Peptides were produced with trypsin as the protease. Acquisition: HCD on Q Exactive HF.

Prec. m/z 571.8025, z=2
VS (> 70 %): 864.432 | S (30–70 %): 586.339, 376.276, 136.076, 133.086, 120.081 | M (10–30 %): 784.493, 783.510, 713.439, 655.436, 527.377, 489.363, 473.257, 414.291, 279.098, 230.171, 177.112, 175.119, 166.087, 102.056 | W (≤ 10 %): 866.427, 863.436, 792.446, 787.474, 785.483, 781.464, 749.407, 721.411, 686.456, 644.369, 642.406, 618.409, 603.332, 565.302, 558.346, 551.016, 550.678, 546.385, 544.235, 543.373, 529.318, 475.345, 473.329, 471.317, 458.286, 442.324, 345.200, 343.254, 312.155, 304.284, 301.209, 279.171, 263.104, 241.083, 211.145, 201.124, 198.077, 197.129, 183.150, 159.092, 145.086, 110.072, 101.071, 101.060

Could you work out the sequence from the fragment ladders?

Precursor: m/z 571.8025; charge: 2+; neutral mass: 1141.590 Da.

b series | from N-terminus | start H+ (1.007):
b1 345.200: +344.193 = D with the terminal +229.16
b2 473.257: +128.057 = Q
b3 586.339: +113.082 = L/I
b4 749.407: +163.068 = Y
b5 864.432: +115.025 = D
How far from the last b ion to MH+ minus water? 260.16 = possibly F + L/I

Combined: [+229.1629]-DQLYD[gap 260.16]. These steps give only the mass of each gap. Each L may be isoleucine.

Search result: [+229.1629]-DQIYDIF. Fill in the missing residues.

IF accounts for the 260.16 gap (calc. 260.152).
Peptide mass: 1141.586 Da (calculated).

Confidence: 98%
Fragment assignments:
864.432 → b5
120.081 → immonium F
136.076 → immonium Y
586.339 → b3
473.257 → b2
166.087 → y1
230.171 → cleaved tag
749.407 → b4
101.071 → immonium Q
558.346 → a3
345.200 → b1
279.171 → y2
721.411 → a4